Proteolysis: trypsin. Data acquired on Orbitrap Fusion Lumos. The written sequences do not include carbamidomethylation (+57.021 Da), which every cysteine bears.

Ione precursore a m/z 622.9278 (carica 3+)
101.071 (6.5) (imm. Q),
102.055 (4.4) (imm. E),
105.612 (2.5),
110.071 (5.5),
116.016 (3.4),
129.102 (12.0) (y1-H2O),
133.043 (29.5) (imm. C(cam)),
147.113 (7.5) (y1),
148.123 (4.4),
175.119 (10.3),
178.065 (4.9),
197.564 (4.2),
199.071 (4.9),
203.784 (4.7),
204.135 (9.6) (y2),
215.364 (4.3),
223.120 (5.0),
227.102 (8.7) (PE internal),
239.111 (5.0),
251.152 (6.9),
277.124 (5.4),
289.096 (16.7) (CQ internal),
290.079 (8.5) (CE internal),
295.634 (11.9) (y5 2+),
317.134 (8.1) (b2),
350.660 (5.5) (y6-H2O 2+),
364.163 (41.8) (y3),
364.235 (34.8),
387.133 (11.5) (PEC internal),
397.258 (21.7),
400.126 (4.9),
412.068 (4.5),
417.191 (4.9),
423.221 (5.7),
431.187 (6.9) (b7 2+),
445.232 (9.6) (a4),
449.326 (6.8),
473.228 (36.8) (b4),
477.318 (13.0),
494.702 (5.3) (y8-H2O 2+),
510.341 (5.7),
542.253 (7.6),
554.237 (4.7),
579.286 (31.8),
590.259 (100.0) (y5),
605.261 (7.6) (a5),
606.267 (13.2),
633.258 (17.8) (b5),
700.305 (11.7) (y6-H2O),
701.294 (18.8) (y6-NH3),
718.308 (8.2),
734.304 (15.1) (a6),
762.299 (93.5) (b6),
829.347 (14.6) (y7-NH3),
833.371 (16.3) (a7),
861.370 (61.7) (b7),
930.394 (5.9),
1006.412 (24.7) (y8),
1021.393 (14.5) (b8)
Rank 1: RCGVCEVCQQPECGK - high, 99%
Modifications: only the fixed ones | Theoretical neutral mass: 1865.7641 Da | Share of listed intensity explained: 72% | Cleavages seen: 10 of 14 | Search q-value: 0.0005 | Neutral mass: 1865.762 Da | Order not fixed by the main ion series: R1-C2, G3-V4, P11-E12